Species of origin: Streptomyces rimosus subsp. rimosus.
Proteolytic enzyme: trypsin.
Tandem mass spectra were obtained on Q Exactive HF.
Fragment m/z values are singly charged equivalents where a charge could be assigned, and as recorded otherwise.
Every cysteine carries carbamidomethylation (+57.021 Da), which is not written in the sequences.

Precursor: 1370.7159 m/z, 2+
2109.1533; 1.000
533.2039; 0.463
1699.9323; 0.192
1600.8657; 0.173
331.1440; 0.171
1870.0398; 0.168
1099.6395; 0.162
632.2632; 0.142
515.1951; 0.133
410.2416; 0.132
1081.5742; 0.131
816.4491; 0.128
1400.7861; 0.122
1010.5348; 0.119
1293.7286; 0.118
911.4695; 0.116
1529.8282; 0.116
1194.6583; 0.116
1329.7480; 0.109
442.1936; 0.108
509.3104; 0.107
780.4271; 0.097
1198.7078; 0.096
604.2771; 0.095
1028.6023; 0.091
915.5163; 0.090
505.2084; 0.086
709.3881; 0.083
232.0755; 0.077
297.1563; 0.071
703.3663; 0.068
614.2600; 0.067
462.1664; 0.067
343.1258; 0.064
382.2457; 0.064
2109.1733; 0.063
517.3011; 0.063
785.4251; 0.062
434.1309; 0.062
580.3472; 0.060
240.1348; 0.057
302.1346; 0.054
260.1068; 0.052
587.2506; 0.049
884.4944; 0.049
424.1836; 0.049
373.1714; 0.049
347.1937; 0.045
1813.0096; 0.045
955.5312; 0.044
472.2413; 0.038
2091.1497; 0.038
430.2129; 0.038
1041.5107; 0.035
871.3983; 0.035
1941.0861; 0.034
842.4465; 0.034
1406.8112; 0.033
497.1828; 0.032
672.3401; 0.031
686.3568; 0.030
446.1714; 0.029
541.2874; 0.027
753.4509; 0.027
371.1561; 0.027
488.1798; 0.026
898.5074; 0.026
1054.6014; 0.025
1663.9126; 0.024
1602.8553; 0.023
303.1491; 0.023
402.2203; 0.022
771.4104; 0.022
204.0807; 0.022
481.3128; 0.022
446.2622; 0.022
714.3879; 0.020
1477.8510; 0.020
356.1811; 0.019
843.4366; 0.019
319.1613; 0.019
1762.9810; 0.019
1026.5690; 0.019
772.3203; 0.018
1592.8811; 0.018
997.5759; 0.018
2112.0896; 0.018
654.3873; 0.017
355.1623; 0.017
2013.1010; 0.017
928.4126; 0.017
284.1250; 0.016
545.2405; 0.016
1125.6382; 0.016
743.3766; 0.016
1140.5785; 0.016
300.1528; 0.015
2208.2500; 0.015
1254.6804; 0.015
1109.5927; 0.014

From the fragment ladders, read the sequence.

Precursor (2+) at m/z 1370.7159: neutral mass 2739.417 Da.

The y ions, taken from the C-terminus, build up from water plus a proton (19.018):
y(n) 347.1937: +328.1759 = a gap that this step does not resolve
y(n) 446.2622: +99.0685 = V
y(n) 517.3011: +71.0389 = A
y(n) 703.3663: +186.0652 = a gap that may be W, or A + D, or E + G (this step gives no order)
y(n) 816.4491: +113.0828 = L/I
y(n) 915.5163: +99.0672 = V
y(n) 1028.6023: +113.0860 = L/I
y(n) 1099.6395: +71.0372 = A
y(n) 1198.7078: +99.0683 = V
y(n) 1329.7480: +131.0402 = M
y(n) 1400.7861: +71.0381 = A
y(n) 1529.8282: +129.0421 = E
y(n) 1600.8657: +71.0375 = A
y(n) 1699.9323: +99.0666 = V
y(n) 1813.0096: +113.0773 = L/I
y(n) 1870.0398: +57.0302 = G
y(n) 1941.0861: +71.0463 = A
y(n) 2208.2500: +267.1639 = a gap that this step does not resolve
From the end of the y ladder to the whole peptide (MH+): 532.17 = a gap that this step does not resolve

b series read N-terminus first; origin at a proton (1.007):
b(n) 302.1346: +301.1273 = a gap that this step does not resolve
b(n) 462.1664: +160.0318 = C(+57.02)
b(n) 533.2039: +71.0375 = A
b(n) 871.3983: +338.1944 = a gap that this step does not resolve
b(n) 1041.5107: +170.1124 = a gap that may be A + V, or G + L/I (this step gives no order)
b(n) 1140.5785: +99.0678 = V

That gives {301.1273}CA{267.1639}AGLVAEAMVALVL{186.0652}AV{328.1759}; these steps do not settle the rest. Leu and Ile weigh the same, so both are written L.

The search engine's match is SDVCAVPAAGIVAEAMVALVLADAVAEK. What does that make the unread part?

301.1273: SDV, 301.127 by calculation
267.1639: VPA, 267.158 by calculation
186.0652: AD, 186.064 by calculation
328.1759: AEK, 328.175 by calculation
The whole peptide comes to 2739.419 Da, against 2739.417 measured.

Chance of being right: 0.99
Ions assigned:
| m/z | ion |
|---|---|
| 347.1937 | y3 |
| 446.2622 | y4 |
| 517.3011 | y5 |
| 703.3663 | y7 |
| 816.4491 | y8 |
| 915.5163 | y9 |
| 1028.6023 | y10 |
| 1099.6395 | y11 |
| 1198.7078 | y12 |
| 1329.7480 | y13 |
| 1400.7861 | y14 |
| 1529.8282 | y15 |
| 1600.8657 | y16 |
| 1699.9323 | y17 |
| 1813.0096 | y18 |
| 1870.0398 | y19 |
| 1941.0861 | y20 |
| 2109.1533 | y22 |
| 2208.2500 | y23 |
| 302.1346 | b3 |
| 462.1664 | b4 |
| 533.2039 | b5 |
| 871.3983 | b9 |
| 1041.5107 | b11 |
| 1140.5785 | b12 |
| 898.5074 | y18-17(2+) |
| 2091.1497 | y22-18 |
| 284.1250 | b3-18 |
| 515.1951 | b5-18 |
| 614.2600 | b6-18 |
| 505.2084 | a5 |
| 204.0807 | CA-28 internal |
| 232.0755 | CA internal |
| 240.1348 | PAA internal |
| 260.1068 | VC internal |
| 297.1563 | PAAG internal |
| 331.1440 | VCA internal |
| 410.2416 | PAAGI internal |
| 430.2129 | VCAV internal |
| 446.1714 | DVCA internal |
| 509.3104 | PAAGIV internal |